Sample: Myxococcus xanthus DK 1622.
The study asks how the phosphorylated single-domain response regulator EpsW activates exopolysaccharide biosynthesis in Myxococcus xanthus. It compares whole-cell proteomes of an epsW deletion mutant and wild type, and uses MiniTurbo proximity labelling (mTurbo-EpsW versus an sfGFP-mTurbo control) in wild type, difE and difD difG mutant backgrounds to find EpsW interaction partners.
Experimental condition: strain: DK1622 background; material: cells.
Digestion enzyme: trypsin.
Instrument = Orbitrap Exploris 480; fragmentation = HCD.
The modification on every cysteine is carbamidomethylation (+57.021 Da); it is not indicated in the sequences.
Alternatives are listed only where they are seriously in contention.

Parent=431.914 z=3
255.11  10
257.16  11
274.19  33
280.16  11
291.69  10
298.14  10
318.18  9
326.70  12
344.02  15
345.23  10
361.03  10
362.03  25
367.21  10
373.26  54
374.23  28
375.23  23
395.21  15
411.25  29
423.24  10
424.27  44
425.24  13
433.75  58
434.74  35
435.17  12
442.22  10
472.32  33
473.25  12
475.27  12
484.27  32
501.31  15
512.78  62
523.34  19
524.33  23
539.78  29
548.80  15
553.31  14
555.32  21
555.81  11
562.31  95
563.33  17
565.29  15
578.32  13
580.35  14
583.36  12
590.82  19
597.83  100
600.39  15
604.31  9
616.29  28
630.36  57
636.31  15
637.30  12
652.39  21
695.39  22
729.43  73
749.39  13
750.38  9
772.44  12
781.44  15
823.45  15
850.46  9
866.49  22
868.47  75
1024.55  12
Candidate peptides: {"VAVGTHVEVQVR": "98%"}
Modifications: none
Elemental formula: C56H96N18O17
Calculated mass: 1292.7201 Da
Backbone bonds with an ion: 9 of 11
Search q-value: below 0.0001
Observed mass: 1292.720 Da
Assignments: 597.83 is y11 2+, 562.31 is y10 2+, 729.43 is y6, 512.78 is y9 2+, 433.75 is y7 2+, 630.36 is y5, 274.19 is y2, 484.27 is y8 2+, 501.31 is y4, 395.21 is VGTH internal, 553.31 is y10-H2O 2+, 475.27 is y8-H2O 2+, 1024.55 is y9, 257.16 is y2-NH3
Probable co-eluting peptide: RPAVVGDQVVVR/3 at m/z 432.26, with 373.26 is y3, 424.27 is b4, 472.32 is y4, 523.34 is b5, 580.35 is b6, 600.39 is y5, 695.39 is b7, 772.44 is y7, 823.45 is b8